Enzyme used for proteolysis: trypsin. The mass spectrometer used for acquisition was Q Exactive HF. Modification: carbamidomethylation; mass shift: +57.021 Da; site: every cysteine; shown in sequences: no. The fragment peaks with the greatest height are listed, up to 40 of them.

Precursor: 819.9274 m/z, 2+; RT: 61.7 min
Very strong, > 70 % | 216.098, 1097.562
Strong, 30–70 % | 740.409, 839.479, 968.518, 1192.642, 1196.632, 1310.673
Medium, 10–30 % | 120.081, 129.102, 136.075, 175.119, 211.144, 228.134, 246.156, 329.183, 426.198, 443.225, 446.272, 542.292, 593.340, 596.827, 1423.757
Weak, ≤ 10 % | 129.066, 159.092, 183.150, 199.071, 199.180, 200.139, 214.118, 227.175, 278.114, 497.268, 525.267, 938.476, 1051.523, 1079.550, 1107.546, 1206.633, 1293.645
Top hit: TNLNVEEVFFSIGR(me), 50%; alternatively something unlisted, 50%
Neutral mass: 1637.840 Da
Fragment ions:
- 1097.562: y_9+
- 216.098: b_2+
- 1310.673: y_11+
- 740.409: y_6+
- 1196.632: y_10+
- 968.518: y_8+
- 839.479: y_7+
- 228.134: int NL
- 329.183: b_3+
- 120.081: imm. F
- 593.340: y_5+
- 446.272: y_4+
- 443.225: b_4+
- 426.198: b_4-NH3+
- 246.156: y_2+
- 1423.757: y_12+
- 542.292: b_5+
- 525.267: b_5-NH3+
- 1079.550: y_9-H2O+
- 200.139: int NL-CO
- 1293.645: y_11-NH3+
- 214.118: int NV
- 199.071: b_2-NH3+